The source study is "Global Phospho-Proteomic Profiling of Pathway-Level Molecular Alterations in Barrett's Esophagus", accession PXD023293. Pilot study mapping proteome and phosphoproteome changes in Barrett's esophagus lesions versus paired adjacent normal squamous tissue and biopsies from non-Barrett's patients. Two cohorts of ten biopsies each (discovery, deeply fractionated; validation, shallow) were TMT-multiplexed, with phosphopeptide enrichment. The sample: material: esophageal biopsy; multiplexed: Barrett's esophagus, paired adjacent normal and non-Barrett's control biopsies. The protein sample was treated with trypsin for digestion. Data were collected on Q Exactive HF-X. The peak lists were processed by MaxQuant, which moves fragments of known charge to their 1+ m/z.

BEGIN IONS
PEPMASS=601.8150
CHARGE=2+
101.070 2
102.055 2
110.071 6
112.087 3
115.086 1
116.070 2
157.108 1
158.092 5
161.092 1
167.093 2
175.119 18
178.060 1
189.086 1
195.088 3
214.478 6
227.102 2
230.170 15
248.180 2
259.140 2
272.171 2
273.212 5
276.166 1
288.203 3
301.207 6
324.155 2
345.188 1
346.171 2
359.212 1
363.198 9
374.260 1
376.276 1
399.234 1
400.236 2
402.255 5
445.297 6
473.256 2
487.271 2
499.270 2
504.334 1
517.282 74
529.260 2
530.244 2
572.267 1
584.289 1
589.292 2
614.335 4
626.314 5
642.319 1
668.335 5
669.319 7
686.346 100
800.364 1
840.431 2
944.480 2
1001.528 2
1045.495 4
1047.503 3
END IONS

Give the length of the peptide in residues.
Its length is 9 residues.

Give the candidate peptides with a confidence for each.
[TMT6plex]-ATDPPESTR
Conf.: near certain, 99%
Also possible: n/a

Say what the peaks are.
102.06	E immonium
112.09	R-NH3 immonium
157.11	y1-H2O+
158.09	y1-NH3+
161.09	internal-ST-CO
175.12	y1+
189.09	internal-ST
227.10	internal-PE
230.17	whole tag
259.14	y2-NH3+
273.21	a1+
276.17	y2+
301.21	b1+
324.16	internal-PPE
345.19	y3-H2O+
346.17	y3-NH3+
363.20	y3+
374.26	a2+
402.26	b2+
499.27	b3-H2O+
517.28	b3+
572.27	y5-NH3+
589.29	y5+
614.34	b4+
668.34	y6-H2O+
669.32	y6-NH3+
686.35	y6+
840.43	b6+